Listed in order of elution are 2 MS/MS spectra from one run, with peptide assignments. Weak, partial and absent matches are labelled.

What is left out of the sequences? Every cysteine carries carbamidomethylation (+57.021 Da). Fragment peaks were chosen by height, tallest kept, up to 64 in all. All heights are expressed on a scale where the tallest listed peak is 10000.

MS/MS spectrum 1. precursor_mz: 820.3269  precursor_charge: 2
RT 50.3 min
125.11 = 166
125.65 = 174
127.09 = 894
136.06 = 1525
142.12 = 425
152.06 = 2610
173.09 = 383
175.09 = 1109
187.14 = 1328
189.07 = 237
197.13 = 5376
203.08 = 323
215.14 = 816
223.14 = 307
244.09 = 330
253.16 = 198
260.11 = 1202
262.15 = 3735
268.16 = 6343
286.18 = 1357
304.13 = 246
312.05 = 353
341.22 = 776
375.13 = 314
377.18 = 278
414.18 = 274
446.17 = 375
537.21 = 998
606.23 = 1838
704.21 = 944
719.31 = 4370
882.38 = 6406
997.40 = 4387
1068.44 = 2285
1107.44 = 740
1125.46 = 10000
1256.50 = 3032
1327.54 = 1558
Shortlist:
1. LTAMGADYLS[Phospho]CDSR (almost certain, 99%)
Explained intensity: 85%
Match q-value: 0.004
Species: Homo sapiens
Specificity: one end was not made by the enzyme
Marked peaks:
ion	m/z
y10-H3PO4	1125.46
y7-H3PO4	882.38
b3-H2O	268.16
b2-H2O	197.13
y8-H3PO4	997.40
y6-H3PO4	719.31
y2	262.15
y11-H3PO4	1256.50
y9-H3PO4	1068.44
y5-H3PO4	606.23
y12-H3PO4	1327.54
b3	286.18
a2	187.14
internal AMG	260.11
y4	537.21
y5	704.21
b2	215.14
internal TA	173.09
internal GAD	244.09
internal AM	203.08
internal MGAD	375.13
y3	377.18
internal MG	189.07

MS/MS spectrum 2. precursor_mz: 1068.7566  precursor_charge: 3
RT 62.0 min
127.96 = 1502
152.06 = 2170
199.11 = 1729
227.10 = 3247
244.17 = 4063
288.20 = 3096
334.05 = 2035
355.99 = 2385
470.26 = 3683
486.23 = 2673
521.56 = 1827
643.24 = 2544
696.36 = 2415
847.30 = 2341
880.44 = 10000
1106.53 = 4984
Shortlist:
1. GM[Oxidation]PTFPWDEDPEEDGS[Phospho]PDPEPSPEPEPK (about even, 55%)
Marked peaks:
ion	m/z
y8	880.44
y10	1106.53
y2	244.17
y4	470.26
internal PE	227.10
b5-CH4SO	486.23
internal PWDED	643.24
y6	696.36
internal PT	199.11

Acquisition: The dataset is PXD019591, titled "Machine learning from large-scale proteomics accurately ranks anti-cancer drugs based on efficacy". The sample was obtained from Homo sapiens. Experimental condition: material: cancer cell line. enzyme=trypsin. Which instrument? Q Exactive Plus.